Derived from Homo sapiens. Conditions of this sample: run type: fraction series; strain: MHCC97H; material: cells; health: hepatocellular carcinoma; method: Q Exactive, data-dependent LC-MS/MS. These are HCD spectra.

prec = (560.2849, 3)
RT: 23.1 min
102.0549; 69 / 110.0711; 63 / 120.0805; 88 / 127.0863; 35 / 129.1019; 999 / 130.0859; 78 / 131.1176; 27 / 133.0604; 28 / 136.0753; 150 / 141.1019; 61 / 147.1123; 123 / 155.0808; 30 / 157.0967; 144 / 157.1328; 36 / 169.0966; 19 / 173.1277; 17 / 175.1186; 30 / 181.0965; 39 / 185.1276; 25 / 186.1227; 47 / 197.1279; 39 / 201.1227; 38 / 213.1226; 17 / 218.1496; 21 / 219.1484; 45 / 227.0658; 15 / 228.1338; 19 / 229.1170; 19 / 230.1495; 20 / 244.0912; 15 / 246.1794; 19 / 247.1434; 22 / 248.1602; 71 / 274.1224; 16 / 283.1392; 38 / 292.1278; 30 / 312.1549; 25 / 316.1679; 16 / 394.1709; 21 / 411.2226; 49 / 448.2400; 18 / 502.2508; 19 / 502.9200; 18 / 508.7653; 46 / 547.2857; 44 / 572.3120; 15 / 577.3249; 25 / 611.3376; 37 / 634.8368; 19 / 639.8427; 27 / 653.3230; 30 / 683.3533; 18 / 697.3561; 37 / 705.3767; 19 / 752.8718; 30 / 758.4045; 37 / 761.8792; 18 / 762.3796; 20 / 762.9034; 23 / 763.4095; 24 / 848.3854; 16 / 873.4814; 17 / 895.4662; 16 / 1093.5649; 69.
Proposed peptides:
- GVEN(deam)GKPTHFTVYTK (prob. 99%)
Chemical formula: C76H115N19O24 | Calculated mass: 1677.8362 Da | Explained intensity: 71% | Protein's organism: Homo sapiens | Measured neutral mass: 1677.833 Da | Order not fixed by the main ion series: G1-V2, G5-K6, P7-T8, T11-V12
Marked peaks:
102.0549 → E immonium
110.0711 → H immonium
120.0805 → F immonium
129.1019 → a2
130.0859 → y1-NH3
136.0753 → Y immonium
147.1123 → y1
157.0967 → b2
173.1277 → internal TV-CO
186.1227 → internal GK
201.1227 → internal TV
229.1170 → internal VE
230.1495 → y2-H2O
248.1602 → y2
411.2226 → y3
448.2400 → y7++
547.2857 → y9++
611.3376 → y5
639.8427 → y11++
683.3533 → internal PTHFTV
697.3561 → y12++
752.8718 → y13-H2O++
758.4045 → y6
761.8792 → y13++
762.3796 → y13++ 13C
895.4662 → y7
1093.5649 → y9